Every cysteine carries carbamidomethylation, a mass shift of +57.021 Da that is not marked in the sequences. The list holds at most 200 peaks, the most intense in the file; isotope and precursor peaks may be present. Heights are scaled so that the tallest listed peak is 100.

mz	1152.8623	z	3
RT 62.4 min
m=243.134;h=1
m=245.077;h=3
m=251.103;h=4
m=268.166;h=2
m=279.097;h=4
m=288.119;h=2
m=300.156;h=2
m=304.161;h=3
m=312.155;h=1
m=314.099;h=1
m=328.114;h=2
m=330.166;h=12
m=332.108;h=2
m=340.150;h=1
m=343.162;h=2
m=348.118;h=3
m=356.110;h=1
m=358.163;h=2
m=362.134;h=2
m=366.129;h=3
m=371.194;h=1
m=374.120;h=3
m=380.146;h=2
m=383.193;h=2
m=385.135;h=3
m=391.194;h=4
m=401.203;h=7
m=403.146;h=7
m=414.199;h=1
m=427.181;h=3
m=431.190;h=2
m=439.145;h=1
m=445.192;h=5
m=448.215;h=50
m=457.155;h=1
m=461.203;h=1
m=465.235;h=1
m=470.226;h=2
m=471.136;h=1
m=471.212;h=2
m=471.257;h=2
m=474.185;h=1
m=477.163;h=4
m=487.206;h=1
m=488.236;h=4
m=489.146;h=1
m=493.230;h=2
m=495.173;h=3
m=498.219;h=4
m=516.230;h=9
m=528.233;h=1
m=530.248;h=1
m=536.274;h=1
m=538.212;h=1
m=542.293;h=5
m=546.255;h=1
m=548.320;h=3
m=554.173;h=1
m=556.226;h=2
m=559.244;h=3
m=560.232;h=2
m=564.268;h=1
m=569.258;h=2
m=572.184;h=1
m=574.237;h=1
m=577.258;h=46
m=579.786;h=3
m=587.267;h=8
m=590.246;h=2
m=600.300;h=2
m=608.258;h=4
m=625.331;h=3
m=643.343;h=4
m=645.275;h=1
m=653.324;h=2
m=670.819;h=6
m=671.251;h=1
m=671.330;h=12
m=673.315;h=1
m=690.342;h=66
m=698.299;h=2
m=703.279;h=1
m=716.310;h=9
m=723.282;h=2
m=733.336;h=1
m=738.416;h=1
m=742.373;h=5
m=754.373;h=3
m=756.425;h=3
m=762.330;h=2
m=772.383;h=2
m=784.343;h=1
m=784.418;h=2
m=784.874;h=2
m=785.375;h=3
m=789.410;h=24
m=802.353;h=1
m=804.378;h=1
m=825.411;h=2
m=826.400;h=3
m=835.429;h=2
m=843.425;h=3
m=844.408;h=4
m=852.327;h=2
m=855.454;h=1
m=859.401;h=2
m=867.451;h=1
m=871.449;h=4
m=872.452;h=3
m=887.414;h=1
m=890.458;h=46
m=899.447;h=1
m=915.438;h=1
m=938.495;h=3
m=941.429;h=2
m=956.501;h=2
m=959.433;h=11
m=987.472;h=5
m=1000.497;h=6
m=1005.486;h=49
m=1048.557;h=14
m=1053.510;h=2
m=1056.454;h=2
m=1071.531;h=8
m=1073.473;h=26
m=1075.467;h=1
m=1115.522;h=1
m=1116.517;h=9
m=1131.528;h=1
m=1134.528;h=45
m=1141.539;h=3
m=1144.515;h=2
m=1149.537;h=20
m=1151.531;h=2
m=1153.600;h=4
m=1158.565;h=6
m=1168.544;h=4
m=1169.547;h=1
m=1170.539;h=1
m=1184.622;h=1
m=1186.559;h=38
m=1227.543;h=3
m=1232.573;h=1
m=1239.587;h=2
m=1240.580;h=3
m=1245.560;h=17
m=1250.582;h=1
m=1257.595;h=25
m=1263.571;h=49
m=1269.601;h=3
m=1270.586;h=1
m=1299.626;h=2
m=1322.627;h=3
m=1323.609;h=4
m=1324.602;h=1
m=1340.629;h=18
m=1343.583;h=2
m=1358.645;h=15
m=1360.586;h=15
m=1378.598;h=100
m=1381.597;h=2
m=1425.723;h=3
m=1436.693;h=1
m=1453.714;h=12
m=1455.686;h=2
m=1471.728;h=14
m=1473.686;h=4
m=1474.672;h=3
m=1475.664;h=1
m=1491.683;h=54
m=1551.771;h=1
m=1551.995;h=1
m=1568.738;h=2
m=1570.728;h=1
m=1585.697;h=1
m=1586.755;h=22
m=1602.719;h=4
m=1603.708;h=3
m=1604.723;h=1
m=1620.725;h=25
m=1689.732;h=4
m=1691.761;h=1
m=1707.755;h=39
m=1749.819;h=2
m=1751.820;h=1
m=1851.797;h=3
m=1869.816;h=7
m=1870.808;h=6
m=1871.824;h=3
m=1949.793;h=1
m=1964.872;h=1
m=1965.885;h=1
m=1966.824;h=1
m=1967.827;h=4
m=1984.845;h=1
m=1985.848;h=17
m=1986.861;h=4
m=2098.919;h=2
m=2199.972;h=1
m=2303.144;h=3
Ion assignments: y2+ +ER = 304.161, y3+ +S = 391.194, y4+ +G = 448.215, y5+ +E = 577.258, y6+ +I = 690.342, y7+ +V = 789.410, y8+ +T = 890.458, y9+ +D = 1005.486, y10+ +E = 1134.528, y11+ +E = 1263.571, y12+ +D = 1378.598, y13+ +L = 1491.683, y14+ +E = 1620.725, y15+ +S = 1707.755, y17+ +DY = 1985.848, y18+ +I = 2098.919, y19+ +T = 2199.972, b3+ +ADT = 288.119, b4+ +D = 403.146, b5+ +L = 516.230, b6+ +A = 587.267, b7+ +E = 716.310, b8+ +K = 844.408, b9+ +D = 959.433, b10+ +N = 1073.473, b11+ +I = 1186.559, b12+ +A = 1257.595, b13+ +T = 1358.645, b14+ +I = 1471.728, b15+ +D = 1586.755, b16+ +Y = 1749.819, y4-NH3+ = 431.190, y5-H2O+ = 559.244, y5-NH3+ = 560.232, y6-NH3+ = 673.315, y7-NH3+ = 772.383, y9-H2O+ = 987.472, y10-H2O+ = 1116.517, y11-H2O+ = 1245.560, y12-H2O+ = 1360.586, y14-H2O+ = 1602.719, y14-NH3++ = 802.353, y15-H2O+ = 1689.732, y17-H2O+ = 1967.827, b4-H2O+ = 385.135, b5-H2O+ = 498.219, b6-H2O+ = 569.258, b7-H2O+ = 698.299, b8-H2O+ = 826.400, b9-H2O+ = 941.429, b9-H2O++ = 471.212, b10-NH3+ = 1056.454, b10-H2O++ = 528.233, b11-H2O+ = 1168.544, b12-H2O+ = 1239.587, b12-NH3+ = 1240.580, b13-H2O+ = 1340.629, b13-H2O++ = 670.819, b14-H2O+ = 1453.714, b15-H2O+ = 1568.738, b15-H2O++ = 784.874, b15-NH3++ = 785.375, a5+ = 488.236, a11+ = 1158.565, EL internal = 243.134, DE internal = 245.077, YS internal = 251.103, DY internal = 279.097, DLA internal = 300.156, TDL-H2O internal = 312.155, DTD-H2O internal = 314.099, TDL internal = 330.166, DTD internal = 332.108, ELD-H2O internal = 340.150, DNI internal = 343.162, DYS-H2O internal = 348.118, DEE-H2O internal = 356.110, ELD internal = 358.163, YSE-H2O internal = 362.134, DYS internal = 366.129, DEE internal = 374.120, YSE internal = 380.146, TDLA internal = 401.203, DNIA internal = 414.199, DTDL internal = 445.192, KDNI internal = 471.257, ELDE internal = 487.206, DEED internal = 489.146, TIDY internal = 493.230, DYSE internal = 495.173, b11-H2O+ iso1 = 1169.547, y17+ iso1 = 1986.861
Putative IDs:
  ADTDLAEKDNIATIDYSELDEEDTVIEGSER, 0.99
Molecular formula: C143H226N36O63
Monoisotopic mass: 3455.5587 Da
Mass error: +1.8 ppm
Explained intensity: 80%
Order taken from the database: A1-T3, E30-R31

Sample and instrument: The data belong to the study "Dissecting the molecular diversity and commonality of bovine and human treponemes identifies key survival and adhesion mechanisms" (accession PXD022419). Experimental condition: organism: Treponema phagedenis; material: cell pellet. Proteins were proteolysed with trypsin. Instrument: Q Exactive.